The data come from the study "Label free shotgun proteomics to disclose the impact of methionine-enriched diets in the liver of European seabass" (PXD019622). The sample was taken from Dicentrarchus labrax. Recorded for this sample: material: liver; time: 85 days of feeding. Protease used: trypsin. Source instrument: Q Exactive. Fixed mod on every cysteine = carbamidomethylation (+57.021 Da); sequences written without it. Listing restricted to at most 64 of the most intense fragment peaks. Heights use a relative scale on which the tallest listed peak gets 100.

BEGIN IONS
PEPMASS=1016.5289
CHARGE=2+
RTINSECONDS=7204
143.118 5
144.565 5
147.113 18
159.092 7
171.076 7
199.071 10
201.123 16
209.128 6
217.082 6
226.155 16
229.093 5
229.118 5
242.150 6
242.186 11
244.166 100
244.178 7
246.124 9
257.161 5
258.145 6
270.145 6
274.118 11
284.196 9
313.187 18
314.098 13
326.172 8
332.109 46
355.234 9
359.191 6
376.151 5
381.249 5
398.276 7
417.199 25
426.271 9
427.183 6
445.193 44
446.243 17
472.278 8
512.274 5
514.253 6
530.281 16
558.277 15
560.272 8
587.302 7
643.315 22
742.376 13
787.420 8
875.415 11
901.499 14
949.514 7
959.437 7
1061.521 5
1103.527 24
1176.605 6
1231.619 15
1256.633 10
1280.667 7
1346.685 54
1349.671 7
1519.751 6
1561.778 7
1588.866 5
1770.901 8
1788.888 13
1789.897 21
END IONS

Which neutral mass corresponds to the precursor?
Neutral mass: 2031.043 Da; formula: (m/z − 1.00728) × 2.

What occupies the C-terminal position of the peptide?
K = lysine.

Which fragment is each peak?
y1	147.113
y2	244.166
y3	359.191
y4	472.278
y5	587.302
y7	787.420
b2	217.082
b3	332.109
b4	445.193
b5	558.277
b9	1061.521
b12	1346.685
b16	1788.888
y2-H2O	226.155
y11-H2O	1231.619
b2-H2O	199.071
b3-H2O	314.098
b4-H2O	427.183
a4	417.199
a5	530.281
int(TV)	201.123
int(DI)	229.118
int(LK)	242.186
int(IDP)	326.172
int(PDY)	376.151
int(PDYLA)	560.272
b16 M+1	1789.897

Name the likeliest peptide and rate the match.
N[+0.9840]TDILKPDYLATVDIDPK
Confidence in the match: firm, 98%

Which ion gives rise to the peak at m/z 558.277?
m/z 558.277 is due to b5, that is, the first 5 residues (NTDIL), charge 1+.

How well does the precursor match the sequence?
The deviation from the calculated m/z of 1016.5279 is +1.0 ppm.

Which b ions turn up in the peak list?
b2, b3, b4, b5, b9, b12 and b16.